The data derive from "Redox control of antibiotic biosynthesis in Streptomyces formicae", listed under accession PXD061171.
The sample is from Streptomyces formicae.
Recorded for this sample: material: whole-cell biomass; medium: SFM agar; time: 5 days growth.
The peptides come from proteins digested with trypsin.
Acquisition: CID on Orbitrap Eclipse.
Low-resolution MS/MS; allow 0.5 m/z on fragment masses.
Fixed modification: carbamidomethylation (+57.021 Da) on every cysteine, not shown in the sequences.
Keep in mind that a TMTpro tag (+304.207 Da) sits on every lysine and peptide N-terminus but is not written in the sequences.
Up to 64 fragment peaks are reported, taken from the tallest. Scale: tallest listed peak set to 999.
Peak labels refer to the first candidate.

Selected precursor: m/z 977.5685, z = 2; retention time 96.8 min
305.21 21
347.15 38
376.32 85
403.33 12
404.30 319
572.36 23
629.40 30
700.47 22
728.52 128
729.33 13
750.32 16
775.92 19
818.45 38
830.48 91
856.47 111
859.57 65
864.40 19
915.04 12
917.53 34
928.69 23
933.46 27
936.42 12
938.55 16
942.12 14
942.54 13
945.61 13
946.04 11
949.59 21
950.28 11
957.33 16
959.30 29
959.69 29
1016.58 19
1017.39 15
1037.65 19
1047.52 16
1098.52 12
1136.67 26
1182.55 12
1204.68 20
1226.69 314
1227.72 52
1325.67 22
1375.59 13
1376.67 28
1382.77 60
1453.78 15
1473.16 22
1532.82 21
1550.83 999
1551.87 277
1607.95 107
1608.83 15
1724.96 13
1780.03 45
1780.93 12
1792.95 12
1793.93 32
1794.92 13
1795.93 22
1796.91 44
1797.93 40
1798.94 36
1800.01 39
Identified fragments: 347.15 (y3); 818.45 (y8); 917.53 (y9); 1226.69 (y12); 1325.67 (y13); 1382.77 (y14); 1550.83 (y16); 404.30 (b1); 572.36 (b3); 629.40 (b4); 728.52 (b5); 1037.65 (b8); 1136.67 (b9); 1607.95 (b14); 1780.03 (b16); 1532.82 (y16-H2O); 376.32 (a1); 700.47 (a5); 729.33 (b5 isotope); 1227.72 (y12 isotope); 1551.87 (y16 isotope); 1608.83 (b14 isotope); 1780.93 (b16 isotope)
Candidate: VPAGVPLVVGSVLDGDR, 0.99
PTMs: only the fixed ones; Molecular formula: C81[13C]7H149N21[15N]2O26; Calculated mass: 1953.1220 Da; Share of listed intensity explained: 73%; Bonds covered: 8 of 16; Precursor neutral mass: 1953.122 Da